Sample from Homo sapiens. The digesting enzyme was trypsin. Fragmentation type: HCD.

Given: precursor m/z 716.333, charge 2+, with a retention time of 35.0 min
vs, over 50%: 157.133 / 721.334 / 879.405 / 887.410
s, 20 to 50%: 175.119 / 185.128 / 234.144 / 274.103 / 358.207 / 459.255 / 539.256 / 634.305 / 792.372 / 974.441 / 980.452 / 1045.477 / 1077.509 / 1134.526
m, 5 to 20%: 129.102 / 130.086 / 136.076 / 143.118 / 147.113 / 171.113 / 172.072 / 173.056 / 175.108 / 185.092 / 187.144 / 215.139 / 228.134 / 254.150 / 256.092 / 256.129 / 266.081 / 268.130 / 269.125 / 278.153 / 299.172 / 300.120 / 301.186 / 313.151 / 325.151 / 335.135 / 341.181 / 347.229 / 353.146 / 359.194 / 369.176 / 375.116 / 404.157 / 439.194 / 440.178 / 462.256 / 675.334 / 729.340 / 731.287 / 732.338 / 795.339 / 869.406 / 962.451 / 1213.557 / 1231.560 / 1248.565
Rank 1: GDTLASPN[+0.9840]SETGPGK (confident, 99%)
Monoisotopic mass: 1430.6525 Da; Bond coverage: 10 of 14; Taxon: Homo sapiens; Measured neutral mass: 1430.651 Da; Residues whose order the peaks leave open: G1-D2, P7-N8, S9-E10, P13-G14
Matched peaks: {"y1-H2O+": 129.102, "y1-NH3+": 130.086, "y1+": 147.113, "b2+": 173.056, "b3-H2O+": 256.092, "internal-ASP": 256.129, "b3+": 274.103, "internal-SPN[+0.9840]": 300.120, "y3+": 301.186, "internal-TGPG": 313.151, "y4-NH3+": 341.181, "y4+": 358.207, "b4-H2O+": 369.176, "y5+": 459.255, "y7+": 675.334, "y9-H2O+": 869.406, "y9+": 887.410, "y10+": 974.441, "y11+": 1045.477}